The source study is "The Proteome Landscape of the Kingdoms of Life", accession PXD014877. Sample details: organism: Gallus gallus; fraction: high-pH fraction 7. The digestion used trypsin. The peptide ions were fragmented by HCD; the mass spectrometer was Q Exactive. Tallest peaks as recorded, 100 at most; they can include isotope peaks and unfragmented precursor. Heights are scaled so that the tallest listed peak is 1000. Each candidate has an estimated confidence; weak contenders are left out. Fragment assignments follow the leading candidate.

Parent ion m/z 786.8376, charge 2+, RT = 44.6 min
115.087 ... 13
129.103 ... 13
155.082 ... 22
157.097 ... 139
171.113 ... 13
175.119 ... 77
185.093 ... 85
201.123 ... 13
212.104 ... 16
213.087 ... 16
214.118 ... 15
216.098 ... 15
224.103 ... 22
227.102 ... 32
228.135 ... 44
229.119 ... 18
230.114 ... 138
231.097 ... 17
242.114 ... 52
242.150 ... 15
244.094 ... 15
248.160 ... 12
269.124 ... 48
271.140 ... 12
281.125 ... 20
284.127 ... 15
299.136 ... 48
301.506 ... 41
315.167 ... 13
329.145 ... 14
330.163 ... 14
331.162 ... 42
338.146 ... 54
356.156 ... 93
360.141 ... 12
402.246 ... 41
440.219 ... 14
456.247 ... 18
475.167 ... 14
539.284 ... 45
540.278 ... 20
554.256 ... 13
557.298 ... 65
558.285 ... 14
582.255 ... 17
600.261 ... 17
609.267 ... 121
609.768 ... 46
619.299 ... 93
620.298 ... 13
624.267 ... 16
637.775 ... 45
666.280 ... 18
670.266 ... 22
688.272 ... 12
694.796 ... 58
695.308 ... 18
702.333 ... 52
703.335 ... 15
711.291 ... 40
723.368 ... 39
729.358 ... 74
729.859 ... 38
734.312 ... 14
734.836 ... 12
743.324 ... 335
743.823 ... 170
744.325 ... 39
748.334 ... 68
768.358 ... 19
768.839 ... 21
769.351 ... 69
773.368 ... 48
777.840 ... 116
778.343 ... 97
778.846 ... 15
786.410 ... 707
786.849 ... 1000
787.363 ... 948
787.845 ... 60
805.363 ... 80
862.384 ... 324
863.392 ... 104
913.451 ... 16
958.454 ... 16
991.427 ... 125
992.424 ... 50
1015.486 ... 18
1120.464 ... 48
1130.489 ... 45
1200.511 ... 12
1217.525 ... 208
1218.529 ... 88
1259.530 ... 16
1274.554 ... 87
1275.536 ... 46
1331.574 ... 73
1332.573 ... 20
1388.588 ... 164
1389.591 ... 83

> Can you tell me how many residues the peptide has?
Number of residues: 17.

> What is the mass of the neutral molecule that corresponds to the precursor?
The calculation (m/z − 1.00728) × 2 returns 1571.661 Da.

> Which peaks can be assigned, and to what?
  155.082 internal-PG
  157.097 a2
  171.113 internal-GL
  175.119 y1
  185.093 b2
  212.104 internal-PGG
  214.118 a3
  224.103 b3-H2O
  227.102 internal-PE
  228.135 internal-GGL
  242.114 b3
  244.094 internal-EGG
  269.124 internal-PGGG
  271.140 a4
  281.125 b4-H2O
  284.127 internal-GPE
  299.136 b4
  338.146 b5-H2O
  356.156 b5
  402.246 y4
  554.256 a7
  582.255 b7
  600.261 y12-H2O++
  609.267 y12++
  609.768 y12++ 13C
  619.299 y6
  620.298 y6 13C
  637.775 y13++
  666.280 y14++
  694.796 y15++
  711.291 b8
  734.312 y16-H2O++
  743.324 y16++
  743.823 y16++ 13C
  744.325 y16++ 13C2
  748.334 y7
  777.840 precursor-H2O++
  778.343 precursor-H2O++ 13C
  778.846 precursor-H2O++ 13C2
  805.363 y8
  862.384 y9
  863.392 y9 13C
  991.427 y10
  992.424 y10 13C
  1120.464 y11
  1200.511 y12-NH3
  1217.525 y12
  1218.529 y12 13C
  1274.554 y13
  1331.574 y14
  1332.573 y14 13C
  1388.588 y15
  1389.591 y15 13C

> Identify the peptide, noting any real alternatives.
SPGGGPEEGGEGC[+57.0215]GGLR (confidence 99%)

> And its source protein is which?
Sortilin (SORT1, A0A8V0ZV62, Gallus gallus), residues 25 to 41.

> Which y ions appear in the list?
y1, y4, y6, y7, y8, y9, y10, y11, y12, y13, y14, y15 and y16.

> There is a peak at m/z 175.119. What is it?
Peak at m/z 175.119, assigned y1: the last residue (R), charge 1+.